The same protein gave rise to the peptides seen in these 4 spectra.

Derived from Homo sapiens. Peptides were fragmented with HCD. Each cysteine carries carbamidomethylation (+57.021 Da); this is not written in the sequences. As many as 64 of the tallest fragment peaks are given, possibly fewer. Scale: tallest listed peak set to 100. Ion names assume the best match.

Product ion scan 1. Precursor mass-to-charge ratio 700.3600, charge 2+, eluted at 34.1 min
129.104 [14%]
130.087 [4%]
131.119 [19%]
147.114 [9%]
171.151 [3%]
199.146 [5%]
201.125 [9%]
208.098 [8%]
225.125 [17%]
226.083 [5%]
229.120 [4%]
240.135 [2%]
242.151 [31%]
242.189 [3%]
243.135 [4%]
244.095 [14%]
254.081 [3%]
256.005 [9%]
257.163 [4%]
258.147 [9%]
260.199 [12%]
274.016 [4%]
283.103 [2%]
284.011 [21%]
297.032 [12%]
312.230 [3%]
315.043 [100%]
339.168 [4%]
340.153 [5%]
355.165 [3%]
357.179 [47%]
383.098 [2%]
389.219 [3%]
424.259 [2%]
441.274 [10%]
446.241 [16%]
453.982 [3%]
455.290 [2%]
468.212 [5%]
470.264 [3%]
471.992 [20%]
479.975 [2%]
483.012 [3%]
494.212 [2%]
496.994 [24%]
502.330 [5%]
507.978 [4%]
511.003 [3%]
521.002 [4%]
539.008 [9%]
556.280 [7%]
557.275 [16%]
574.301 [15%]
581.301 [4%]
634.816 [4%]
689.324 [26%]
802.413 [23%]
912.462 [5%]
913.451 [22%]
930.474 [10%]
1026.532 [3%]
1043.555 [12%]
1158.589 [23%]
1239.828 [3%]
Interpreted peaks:
147.11,y1
389.22,y3
446.24,y4
574.30,y5
689.32,y6
802.41,y7
930.47,y8
1043.56,y9
1158.59,y10
242.15,b2
357.18,b3
470.26,b4
129.10,y1-18
130.09,y1-17
257.16,y2-18
258.15,y2-17
557.28,y5-17
912.46,y8-18
913.45,y8-17
1026.53,y9-17
634.82,y11-18^2
225.13,b2-17
339.17,b3-18
340.15,b3-17
581.30,b5-17
201.13,internal DL-28
229.12,internal DL
244.10,internal QD
Top candidate: LQDLQLDQGNQK (prob. 90%)

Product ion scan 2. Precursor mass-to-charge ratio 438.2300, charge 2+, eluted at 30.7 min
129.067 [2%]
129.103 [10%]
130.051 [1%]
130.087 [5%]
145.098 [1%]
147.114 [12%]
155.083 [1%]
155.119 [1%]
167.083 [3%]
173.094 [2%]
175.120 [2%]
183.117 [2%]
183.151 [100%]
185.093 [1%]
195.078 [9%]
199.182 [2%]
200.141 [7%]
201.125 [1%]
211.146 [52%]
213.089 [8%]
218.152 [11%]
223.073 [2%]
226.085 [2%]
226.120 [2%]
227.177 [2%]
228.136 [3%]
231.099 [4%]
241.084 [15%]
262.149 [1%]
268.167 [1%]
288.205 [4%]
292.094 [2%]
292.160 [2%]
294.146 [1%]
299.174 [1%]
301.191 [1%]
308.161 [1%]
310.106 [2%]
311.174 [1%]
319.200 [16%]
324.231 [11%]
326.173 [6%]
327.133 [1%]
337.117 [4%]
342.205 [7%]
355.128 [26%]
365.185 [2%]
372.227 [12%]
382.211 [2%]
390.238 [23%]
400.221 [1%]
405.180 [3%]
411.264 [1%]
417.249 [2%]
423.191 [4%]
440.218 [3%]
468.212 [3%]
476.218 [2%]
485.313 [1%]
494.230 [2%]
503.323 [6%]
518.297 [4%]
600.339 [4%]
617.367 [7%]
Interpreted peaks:
147.11,y1
218.15,y2
319.20,y3
390.24,y4
503.32,y5
617.37,y6
129.10,y1-18
130.09,y1-17
200.14,y2-18
201.13,y2-17
301.19,y3-18
372.23,y4-18
485.31,y5-18
600.34,y6-17
241.08,b2-18
355.13,b3-18
468.21,b4-18
231.10,a2
299.17,internal NLA
400.22,internal NLAT
Top candidate: EENLATAK (prob. 99%)

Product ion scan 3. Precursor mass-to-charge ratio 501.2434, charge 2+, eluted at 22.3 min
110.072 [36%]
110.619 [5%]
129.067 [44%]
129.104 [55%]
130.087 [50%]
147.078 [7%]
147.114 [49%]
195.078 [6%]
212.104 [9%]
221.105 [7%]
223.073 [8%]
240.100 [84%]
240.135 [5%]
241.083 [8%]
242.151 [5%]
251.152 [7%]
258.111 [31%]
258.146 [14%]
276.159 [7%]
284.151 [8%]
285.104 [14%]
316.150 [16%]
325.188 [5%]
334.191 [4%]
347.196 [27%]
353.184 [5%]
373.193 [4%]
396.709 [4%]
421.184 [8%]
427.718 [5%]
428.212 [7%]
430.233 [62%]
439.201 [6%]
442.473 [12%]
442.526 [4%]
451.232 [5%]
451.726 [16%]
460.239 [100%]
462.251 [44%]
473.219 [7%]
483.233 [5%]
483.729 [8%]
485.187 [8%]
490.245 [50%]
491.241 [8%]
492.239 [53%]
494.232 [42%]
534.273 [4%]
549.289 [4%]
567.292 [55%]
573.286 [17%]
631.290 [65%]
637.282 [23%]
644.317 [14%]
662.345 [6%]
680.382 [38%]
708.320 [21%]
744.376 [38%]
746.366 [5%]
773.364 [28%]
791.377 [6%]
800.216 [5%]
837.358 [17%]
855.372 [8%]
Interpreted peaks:
147.11,y1
276.16,y2
347.20,y3
494.23,y4
631.29,y5
316.15,y5^2
744.38,y6
258.11,b2
855.37,b7
129.10,y1-18
130.09,y1-17
258.15,y2-18
430.23,y4-64
567.29,y5-64
284.15,y5-64^2
680.38,y6-64
427.72,y7-18^2
428.21,y7-17^2
240.10,b2-18
241.08,b2-17
353.18,b3-18
490.25,b4-18
637.28,b5-18
708.32,b6-18
791.38,b7-64
837.36,b7-18
492.24,parent-18^2
242.15,internal QL
251.15,internal LH
285.10,internal HM[Oxidation]
485.19,internal HM[Oxidation]AE
110.07,immonium H
Top candidate: EQLHM[Oxidation]AEK (prob. 99%)

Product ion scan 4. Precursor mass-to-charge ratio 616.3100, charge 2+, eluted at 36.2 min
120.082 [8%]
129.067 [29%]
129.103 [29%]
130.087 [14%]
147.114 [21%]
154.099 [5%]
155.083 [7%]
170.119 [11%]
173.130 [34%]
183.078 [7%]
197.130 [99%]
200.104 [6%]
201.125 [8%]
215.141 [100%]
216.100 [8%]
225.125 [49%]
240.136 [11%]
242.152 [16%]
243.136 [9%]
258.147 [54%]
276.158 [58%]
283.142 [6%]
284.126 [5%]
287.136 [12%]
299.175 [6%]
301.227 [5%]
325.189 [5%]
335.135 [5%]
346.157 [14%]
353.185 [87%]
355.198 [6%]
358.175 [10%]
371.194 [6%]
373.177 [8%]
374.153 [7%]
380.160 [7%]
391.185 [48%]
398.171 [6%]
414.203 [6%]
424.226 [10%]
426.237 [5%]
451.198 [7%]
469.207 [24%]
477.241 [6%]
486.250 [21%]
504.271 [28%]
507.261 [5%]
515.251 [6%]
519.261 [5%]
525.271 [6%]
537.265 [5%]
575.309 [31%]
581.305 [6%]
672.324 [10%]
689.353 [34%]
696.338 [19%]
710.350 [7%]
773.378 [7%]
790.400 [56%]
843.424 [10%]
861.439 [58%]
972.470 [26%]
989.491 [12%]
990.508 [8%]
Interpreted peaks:
147.11,y1
276.16,y2
391.19,y3
504.27,y4
575.31,y5
689.35,y6
790.40,y7
861.44,y8
989.49,y9
243.14,b2
371.19,b3
129.10,y1-18
130.09,y1-17
258.15,y2-18
373.18,y3-18
672.32,y6-17
773.38,y7-17
843.42,y8-18
972.47,y9-17
486.25,y9-18^2
225.13,b2-18
353.19,b3-18
424.23,b4-18
525.27,b5-18
710.35,b7-18
215.14,a2
200.10,internal QA
216.10,internal TN
242.15,internal IQ
287.14,internal ATN
299.18,internal NAL
358.18,internal ATNA
414.20,internal NALD
Top candidate: EIQATNALDEK (prob. 90%)

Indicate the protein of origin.
Leucine zipper transcription factor-like protein 1 (LZTFL1, Q9NQ48).

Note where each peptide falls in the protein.
EIQATNALDEK (172-182), LQDLQLDQGNQK (189-200), EENLATAK (237-244), EQLHMAEK (252-259).

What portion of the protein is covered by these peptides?
The peptides include 39 of the 299 residues of the protein (13%).